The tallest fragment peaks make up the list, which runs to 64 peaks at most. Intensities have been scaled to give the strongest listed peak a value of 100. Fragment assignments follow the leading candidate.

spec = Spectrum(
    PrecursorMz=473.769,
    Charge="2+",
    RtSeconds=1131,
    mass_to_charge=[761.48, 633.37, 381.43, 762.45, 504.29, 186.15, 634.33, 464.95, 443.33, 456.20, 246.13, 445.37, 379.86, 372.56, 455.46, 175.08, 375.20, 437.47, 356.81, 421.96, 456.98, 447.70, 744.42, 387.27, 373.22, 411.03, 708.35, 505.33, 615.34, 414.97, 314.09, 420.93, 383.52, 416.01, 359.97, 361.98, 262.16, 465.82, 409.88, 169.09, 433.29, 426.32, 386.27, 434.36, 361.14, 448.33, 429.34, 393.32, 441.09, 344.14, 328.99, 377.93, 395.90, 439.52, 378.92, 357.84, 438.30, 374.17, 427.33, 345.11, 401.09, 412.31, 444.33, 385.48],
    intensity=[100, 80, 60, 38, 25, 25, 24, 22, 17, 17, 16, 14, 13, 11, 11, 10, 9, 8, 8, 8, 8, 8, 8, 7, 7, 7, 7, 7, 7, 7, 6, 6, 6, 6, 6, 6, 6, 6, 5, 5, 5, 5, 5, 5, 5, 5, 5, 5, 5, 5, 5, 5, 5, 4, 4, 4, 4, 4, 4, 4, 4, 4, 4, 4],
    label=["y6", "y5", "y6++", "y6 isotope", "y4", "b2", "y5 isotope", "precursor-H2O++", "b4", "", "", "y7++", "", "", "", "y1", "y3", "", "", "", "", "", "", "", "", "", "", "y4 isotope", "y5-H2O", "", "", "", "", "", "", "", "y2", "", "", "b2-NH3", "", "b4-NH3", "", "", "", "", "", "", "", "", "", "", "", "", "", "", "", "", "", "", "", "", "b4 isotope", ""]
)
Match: GKKEELSR (prob. 99%)
Mods: none
Theoretical neutral mass: 945.5243 Da
Neutral mass: 945.523 Da
Residues the ladder does not order: none

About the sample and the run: Sample conditions: organism: enrichment culture (Acetobacterium wieringae and Comamonas sp.); material: cells; medium: H2/bicarbonate minimal medium; treatment: isoprene; time: 10 days. The peptides result from digestion with trypsin. Fragmentation: HCD; instrument: Orbitrap Fusion Lumos. Fragments were measured at unit resolution, so match them within 0.5 m/z.